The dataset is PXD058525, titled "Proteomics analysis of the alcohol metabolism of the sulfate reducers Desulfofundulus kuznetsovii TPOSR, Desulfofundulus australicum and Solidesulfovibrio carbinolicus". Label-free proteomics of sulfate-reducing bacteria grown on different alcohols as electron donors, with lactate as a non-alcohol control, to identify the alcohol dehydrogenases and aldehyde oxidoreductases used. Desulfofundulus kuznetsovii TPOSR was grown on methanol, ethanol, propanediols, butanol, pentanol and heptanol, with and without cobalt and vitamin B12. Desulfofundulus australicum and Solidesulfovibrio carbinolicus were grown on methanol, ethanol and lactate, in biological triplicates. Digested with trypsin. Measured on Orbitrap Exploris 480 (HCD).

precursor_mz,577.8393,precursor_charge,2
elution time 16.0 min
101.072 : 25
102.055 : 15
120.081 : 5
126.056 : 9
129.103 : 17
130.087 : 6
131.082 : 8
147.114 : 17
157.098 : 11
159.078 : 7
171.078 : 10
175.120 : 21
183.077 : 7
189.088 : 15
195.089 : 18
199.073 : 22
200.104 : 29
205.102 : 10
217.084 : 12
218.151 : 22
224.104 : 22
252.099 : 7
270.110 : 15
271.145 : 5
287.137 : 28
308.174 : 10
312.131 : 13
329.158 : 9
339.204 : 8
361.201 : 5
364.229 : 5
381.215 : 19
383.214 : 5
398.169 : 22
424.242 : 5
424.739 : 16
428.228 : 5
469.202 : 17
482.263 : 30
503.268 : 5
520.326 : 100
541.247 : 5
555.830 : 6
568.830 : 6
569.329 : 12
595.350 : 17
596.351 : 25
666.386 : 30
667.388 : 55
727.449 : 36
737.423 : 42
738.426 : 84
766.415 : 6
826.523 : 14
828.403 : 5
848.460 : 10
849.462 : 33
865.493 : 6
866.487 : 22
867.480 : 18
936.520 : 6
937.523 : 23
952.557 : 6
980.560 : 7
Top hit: DGRVPLQTLR (99%)
Elemental formula: C49H87N17O15 | Calculated mass: 1153.6568 Da | Error: +6.3 ppm | Share of listed intensity explained: 40% | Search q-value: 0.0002 | Protein match: Small ribosomal subunit protein uS3 (rpsC, A0A4P6HMI5) | Precursor neutral mass: 1153.664 Da
Annotated peaks:
520.33: y9^2
738.43: a7
727.45: y6
849.46: b8-H2O
482.26: b9-NH3^2
101.07: imm(Q)
175.12: y1
867.48: b8
826.52: y7
312.13: b3-NH3
569.33: precursor-NH3^2
329.16: b3
339.20: internal PLQ
980.56: b9
952.56: a9
568.83: precursor-H2O^2
766.42: b7
364.23: y6^2
428.23: b4
Further peaks fit a co-eluting peptide: ESAQAALTYAK (2+), giving y1 147.11, b2 217.08, y2 218.15, y3 381.22, y5 595.35, y6 666.39, y7 737.42, y9 936.52